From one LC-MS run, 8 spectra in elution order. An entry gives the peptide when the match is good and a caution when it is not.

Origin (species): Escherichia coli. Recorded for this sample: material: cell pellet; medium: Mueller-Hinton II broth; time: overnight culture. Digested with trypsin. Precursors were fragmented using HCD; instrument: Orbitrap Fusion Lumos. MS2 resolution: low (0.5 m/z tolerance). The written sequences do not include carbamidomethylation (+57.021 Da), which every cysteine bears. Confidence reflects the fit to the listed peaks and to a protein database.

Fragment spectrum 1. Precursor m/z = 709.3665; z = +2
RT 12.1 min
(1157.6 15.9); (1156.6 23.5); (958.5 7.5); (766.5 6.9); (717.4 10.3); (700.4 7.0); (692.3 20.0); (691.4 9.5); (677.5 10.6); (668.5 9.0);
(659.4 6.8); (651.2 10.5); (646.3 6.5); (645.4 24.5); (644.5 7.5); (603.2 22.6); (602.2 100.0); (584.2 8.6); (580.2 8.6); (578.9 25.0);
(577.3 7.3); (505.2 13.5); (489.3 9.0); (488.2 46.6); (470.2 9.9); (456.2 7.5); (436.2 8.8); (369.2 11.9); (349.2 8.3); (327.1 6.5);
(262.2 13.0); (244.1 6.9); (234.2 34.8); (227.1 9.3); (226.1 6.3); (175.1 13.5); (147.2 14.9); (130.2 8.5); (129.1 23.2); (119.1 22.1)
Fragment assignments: 129.1 (y1-H2O), 147.2 (y1), 234.2 (a2), 244.1 (b2-H2O), 262.2 (b2), 578.9 (y11 2+), 580.2 (y5), 717.4 (y6), 958.5 (y9), 1156.6 (y11), 1157.6 (y11 isotope)
Candidates, best first:
  TCPTGAIHFGTKK (confidence 90%)
Mods: only the fixed ones; Intensity explained: 30%; Bonds covered: 5 of 12

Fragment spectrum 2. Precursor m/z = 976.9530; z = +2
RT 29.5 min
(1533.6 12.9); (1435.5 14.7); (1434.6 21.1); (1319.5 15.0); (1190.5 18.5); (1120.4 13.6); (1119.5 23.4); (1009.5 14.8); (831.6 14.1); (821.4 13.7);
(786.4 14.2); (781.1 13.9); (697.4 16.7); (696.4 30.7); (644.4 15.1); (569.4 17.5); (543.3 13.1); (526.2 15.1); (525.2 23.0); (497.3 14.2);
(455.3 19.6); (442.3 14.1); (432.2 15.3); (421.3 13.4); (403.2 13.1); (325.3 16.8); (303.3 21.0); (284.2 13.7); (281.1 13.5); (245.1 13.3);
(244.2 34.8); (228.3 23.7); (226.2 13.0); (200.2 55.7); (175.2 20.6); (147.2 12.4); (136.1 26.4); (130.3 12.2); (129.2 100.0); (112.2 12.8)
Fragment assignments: 175.2 (y1), 200.2 (a2), 228.3 (b2), 303.3 (y2), 432.2 (y3), 455.3 (b4), 543.3 (y4-H2O)
Candidates, best first:
  NIKVDEAGFEAAM(ox)EEQR (confidence 90%)
Mods: oxidation on M13; Intensity explained: 21%; Bonds covered: 5 of 16

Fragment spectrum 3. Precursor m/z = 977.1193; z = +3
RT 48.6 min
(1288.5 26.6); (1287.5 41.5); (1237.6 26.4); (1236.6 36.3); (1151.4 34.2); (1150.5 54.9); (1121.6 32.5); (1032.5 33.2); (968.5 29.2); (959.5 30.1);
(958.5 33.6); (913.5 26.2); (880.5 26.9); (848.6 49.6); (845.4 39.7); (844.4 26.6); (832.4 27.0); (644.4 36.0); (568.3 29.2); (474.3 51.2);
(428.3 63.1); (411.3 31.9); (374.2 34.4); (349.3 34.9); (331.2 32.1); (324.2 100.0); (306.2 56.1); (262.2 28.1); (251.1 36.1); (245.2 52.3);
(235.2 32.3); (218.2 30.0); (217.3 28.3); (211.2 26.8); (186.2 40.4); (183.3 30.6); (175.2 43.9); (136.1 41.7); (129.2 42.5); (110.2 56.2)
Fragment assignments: 110.2 (Imm-H), 136.1 (Imm-Y), 175.2 (y1), 211.2 (b4 2+), 262.2 (y2), 306.2 (b3-H2O), 324.2 (b3), 474.3 (y4), 568.3 (b5), 644.4 (y11 2+), 880.5 (y15 2+), 913.5 (b25-H2O 3+ or b25-NH3 3+), 1150.5 (y10), 1151.4 (y10 isotope), 1287.5 (y11), 1288.5 (y11 isotope)
Candidates, best first:
  ADHPFVGYGLLPM(ox)EVHSEQGCDVISR (confidence 90%)
Mods: oxidation on M13; Intensity explained: 44%; Bonds covered: 9 of 25

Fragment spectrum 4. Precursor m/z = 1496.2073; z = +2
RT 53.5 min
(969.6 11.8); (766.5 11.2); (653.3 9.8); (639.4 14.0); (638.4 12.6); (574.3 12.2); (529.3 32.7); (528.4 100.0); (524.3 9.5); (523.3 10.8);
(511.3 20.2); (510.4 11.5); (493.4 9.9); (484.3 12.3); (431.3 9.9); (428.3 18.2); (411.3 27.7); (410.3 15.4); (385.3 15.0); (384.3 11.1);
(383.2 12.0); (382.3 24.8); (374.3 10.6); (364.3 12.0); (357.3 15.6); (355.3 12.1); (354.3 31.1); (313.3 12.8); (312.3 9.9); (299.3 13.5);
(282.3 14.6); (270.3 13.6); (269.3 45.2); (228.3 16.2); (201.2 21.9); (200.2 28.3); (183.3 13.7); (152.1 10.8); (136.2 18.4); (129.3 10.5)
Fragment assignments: 129.3 (y1-H2O), 136.2 (Imm-Y), 200.2 (a2), 228.3 (b2), 282.3 (b3-NH3), 299.3 (b3), 357.3 (y3-NH3), 374.3 (y3), 410.3 (b4-H2O), 411.3 (b4-NH3), 428.3 (b4), 431.3 (y4), 510.4 (y5-H2O), 511.3 (y5-NH3), 528.4 (y5), 529.3 (y5 isotope), 574.3 (b5-NH3), 638.4 (y6-H2O), 639.4 (y6-NH3)
Candidates, best first:
  QVAEYADGIGPDYHM(ox)LIEETSQPGNIK (confidence 60%)

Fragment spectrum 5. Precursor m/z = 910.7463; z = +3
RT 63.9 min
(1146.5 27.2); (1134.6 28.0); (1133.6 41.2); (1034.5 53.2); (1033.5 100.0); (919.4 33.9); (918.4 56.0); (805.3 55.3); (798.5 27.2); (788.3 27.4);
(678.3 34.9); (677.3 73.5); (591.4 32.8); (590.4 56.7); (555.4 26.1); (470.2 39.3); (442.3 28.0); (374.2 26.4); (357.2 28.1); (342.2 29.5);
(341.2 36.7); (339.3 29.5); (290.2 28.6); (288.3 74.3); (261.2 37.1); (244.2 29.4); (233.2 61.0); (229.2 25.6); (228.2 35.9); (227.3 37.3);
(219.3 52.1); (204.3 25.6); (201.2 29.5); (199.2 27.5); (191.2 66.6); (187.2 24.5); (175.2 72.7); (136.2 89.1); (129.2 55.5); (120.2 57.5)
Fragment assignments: 120.2 (Imm-F), 136.2 (Imm-Y), 175.2 (y1), 191.2 (a2), 201.2 (b2-H2O), 219.3 (b2), 290.2 (y2), 339.3 (y6 2+), 590.4 (y5), 677.3 (y6), 678.3 (y6 isotope), 788.3 (y7-NH3), 805.3 (y7), 918.4 (y8), 919.4 (y8 isotope), 1033.5 (y9), 1034.5 (y9 isotope), 1146.5 (y10)
Candidates, best first:
  AFYDPENELTGSM(ox)LIDLQSGNEDR (confidence 90%)
Mods: oxidation on M13; Intensity explained: 55%; Bonds covered: 9 of 23

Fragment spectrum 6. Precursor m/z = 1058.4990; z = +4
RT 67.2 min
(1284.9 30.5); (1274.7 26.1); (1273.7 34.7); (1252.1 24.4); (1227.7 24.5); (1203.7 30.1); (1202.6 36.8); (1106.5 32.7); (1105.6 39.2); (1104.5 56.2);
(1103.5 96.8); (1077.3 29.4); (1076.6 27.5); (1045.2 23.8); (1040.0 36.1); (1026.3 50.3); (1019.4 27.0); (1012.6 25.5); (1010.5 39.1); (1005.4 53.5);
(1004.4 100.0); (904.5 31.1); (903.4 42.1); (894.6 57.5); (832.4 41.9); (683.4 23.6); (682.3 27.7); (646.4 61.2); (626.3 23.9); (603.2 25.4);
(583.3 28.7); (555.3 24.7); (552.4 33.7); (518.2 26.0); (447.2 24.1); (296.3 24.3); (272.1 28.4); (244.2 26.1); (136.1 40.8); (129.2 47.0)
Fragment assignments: 136.1 (Imm-Y), 272.1 (y2-NH3), 447.2 (y4), 518.2 (y5), 552.4 (y11 2+), 583.3 (b5-NH3), 603.2 (b11 2+), 646.4 (y6), 682.3 (b6-NH3), 832.4 (y8), 894.6 (b25 3+), 903.4 (y9), 904.5 (y9 isotope), 1004.4 (y10), 1005.4 (y10 isotope), 1019.4 (b19 2+), 1040.0 (y20 2+), 1076.6 (b30 3+), 1077.3 (y31 3+ or b20 2+), 1103.5 (y11), 1104.5 (y11 isotope), 1202.6 (y12), 1203.7 (y12 isotope), 1227.7 (b23 2+), 1273.7 (y13), 1274.7 (y13 isotope), 1284.9 (b24 2+)
Candidates, best first:
  CDKPVVM(ox)VGAMRPSTSM(ox)SADGPFNLYNAVVTAADKASANR (confidence 35%)
  CDKPVVMVGAM(ox)RPSTSM(ox)SADGPFNLYNAVVTAADKASANR (confidence 30%)
  CDKPVVM(ox)VGAM(ox)RPSTSMSADGPFNLYNAVVTAADKASANR (confidence 25%)
Same sequence; the site is what is uncertain.

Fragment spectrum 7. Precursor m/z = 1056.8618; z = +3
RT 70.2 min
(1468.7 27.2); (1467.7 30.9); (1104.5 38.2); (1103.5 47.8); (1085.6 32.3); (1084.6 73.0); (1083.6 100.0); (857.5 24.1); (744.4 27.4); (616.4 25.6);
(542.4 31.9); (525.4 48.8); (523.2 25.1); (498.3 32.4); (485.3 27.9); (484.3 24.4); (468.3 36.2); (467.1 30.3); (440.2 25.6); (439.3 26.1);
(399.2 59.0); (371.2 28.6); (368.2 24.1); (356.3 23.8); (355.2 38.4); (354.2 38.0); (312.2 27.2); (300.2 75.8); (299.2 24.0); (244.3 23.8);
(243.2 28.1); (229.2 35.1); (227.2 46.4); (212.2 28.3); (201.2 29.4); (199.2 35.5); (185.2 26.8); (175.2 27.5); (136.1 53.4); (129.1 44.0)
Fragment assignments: 175.2 (y1), 299.2 (b6 2+), 300.2 (b3), 354.2 (b4-NH3), 371.2 (b4), 484.3 (b5), 485.3 (y4-H2O), 542.4 (y9 2+), 616.4 (y5), 744.4 (y6), 857.5 (y7), 1083.6 (y9), 1084.6 (y9 isotope), 1467.7 (y13), 1468.7 (y13 isotope)
Candidates, best first:
  QGNAILSGLSDM(ox)IPNSSPESAPEIQLLQSR (confidence 90%)
Mods: oxidation on M12; Intensity explained: 40%; Bonds covered: 10 of 29

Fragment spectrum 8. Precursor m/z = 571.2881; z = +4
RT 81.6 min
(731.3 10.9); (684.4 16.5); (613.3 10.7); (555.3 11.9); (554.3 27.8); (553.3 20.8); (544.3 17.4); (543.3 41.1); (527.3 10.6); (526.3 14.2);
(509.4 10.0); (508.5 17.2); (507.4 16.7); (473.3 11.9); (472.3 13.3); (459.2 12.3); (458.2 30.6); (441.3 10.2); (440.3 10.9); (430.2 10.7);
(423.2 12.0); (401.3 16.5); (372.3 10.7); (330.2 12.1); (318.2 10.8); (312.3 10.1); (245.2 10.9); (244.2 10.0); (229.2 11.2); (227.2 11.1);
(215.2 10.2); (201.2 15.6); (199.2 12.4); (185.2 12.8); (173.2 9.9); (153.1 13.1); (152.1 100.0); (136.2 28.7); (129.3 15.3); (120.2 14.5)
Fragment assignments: 173.2 (y3 2+), 185.2 (b2), 543.3 (y11 2+), 684.4 (b7), 731.3 (y7)
Candidates, best first:
  LAVADDVIDNNGAPDAIASDVAR (confidence 90%)
Mods: none; Intensity explained: 14%; Bonds covered: 5 of 22